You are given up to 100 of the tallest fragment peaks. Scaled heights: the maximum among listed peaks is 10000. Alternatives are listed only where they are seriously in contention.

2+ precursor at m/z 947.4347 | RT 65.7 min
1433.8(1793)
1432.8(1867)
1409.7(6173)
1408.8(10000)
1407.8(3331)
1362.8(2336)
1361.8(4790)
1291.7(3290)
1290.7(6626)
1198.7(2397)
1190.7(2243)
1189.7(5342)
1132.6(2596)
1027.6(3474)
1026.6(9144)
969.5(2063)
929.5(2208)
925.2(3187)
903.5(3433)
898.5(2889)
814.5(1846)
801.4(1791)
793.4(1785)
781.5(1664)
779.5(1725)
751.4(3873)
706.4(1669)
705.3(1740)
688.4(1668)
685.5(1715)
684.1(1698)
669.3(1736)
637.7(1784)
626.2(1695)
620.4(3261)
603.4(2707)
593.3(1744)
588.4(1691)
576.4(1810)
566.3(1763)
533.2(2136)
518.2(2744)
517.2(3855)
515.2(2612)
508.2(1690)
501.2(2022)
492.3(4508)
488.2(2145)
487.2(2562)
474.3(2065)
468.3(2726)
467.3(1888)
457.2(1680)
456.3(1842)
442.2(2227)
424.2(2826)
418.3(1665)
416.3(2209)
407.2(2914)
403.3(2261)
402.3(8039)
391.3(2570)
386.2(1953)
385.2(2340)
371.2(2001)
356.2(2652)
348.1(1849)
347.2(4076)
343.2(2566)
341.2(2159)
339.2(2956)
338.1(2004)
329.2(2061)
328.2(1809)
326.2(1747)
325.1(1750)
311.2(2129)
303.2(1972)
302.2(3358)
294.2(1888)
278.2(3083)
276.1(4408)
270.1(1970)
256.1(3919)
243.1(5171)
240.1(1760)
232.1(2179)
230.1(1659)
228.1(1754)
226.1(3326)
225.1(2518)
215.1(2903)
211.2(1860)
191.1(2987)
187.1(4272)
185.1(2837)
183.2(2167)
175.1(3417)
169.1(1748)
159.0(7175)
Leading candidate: SVDC(cam)AATYGAFMQTIMK
Chance of being right: 99%
Chemical formula: C81H128N20O26S3
Calculated monoisotopic mass: 1892.8471 Da
Precursor mass error: +4.1 ppm
Matched intensity: 34%
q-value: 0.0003
Source protein: Uncharacterized protein (Tb07.27E10.650, Q57ZF6)
Location: 531-547
Precursor neutral mass: 1892.855 Da
Order not fixed by the main ion series: S1-V2, M16-K17
Fragment matches:
- 1026.6: y9
- 159.0: a2
- 1290.7: y11
- 1189.7: y10
- 1361.8: y12
- 492.3: y4
- 187.1: b2
- 751.4: y6
- 1027.6: y9 13C
- 302.2: b3
- 1291.7: y11 13C
- 620.4: y5
- 925.2: b9
- 278.2: y2
- 898.5: y7
- 603.4: y5-NH3
- 515.2: b5-H2O
- 391.3: y3
- 1362.8: y12 13C
- 1190.7: y10 13C
- 533.2: b5
- 474.3: y4-H2O
- 969.5: y8
- 1432.8: y13
- 576.4: a6
- 1433.8: y13 13C
- 169.1: b2-H2O
- 705.3: b7

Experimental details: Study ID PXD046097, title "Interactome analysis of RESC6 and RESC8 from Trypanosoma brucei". Derived from Trypanosoma brucei. Protease: trypsin. These are HCD spectra acquired on Orbitrap Fusion Lumos. Fragments were measured at unit resolution, so match them within 0.5 m/z.